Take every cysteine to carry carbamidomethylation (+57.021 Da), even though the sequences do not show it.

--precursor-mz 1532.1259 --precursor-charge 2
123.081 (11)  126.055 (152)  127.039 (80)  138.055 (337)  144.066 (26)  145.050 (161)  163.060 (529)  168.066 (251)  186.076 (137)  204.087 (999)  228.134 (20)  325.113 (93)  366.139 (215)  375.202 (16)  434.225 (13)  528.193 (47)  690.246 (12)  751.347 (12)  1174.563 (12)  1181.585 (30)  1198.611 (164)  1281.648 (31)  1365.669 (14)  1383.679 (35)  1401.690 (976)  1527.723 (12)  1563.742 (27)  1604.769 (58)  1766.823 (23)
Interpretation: INFYLN(HexNAc2Hex9)GTEK (probable)
Formula: C125H199N15O72
Calculated mass: 3062.2372 Da
Observed mass: 3062.237 Da
Residues the ladder does not order: I1-N2, Y4-N6, G7-K10
Fragment annotation: 434.23 y4+ | 228.13 b2+ | 375.20 b3+ | 138.06 HexNAc fragment oxonium | 144.07 HexNAc fragment oxonium | 168.07 HexNAc-2H2O oxonium | 186.08 HexNAc-H2O oxonium | 204.09 HexNAc oxonium | 366.14 HexHexNAc oxonium | 528.19 Hex2HexNAc oxonium | 1198.61 Y0+ | 1401.69 Y1+ | 1604.77 Y2+ | 1766.82 Y3+

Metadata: This one is from Nicotiana benthamiana. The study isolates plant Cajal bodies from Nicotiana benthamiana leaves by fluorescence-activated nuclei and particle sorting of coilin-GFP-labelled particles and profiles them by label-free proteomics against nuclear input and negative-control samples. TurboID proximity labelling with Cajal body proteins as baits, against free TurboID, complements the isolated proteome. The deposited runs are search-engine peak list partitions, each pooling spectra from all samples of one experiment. Protease used: trypsin. Peaks come from MaxQuant's processed lists, in which most multiply charged fragments are given as 1+.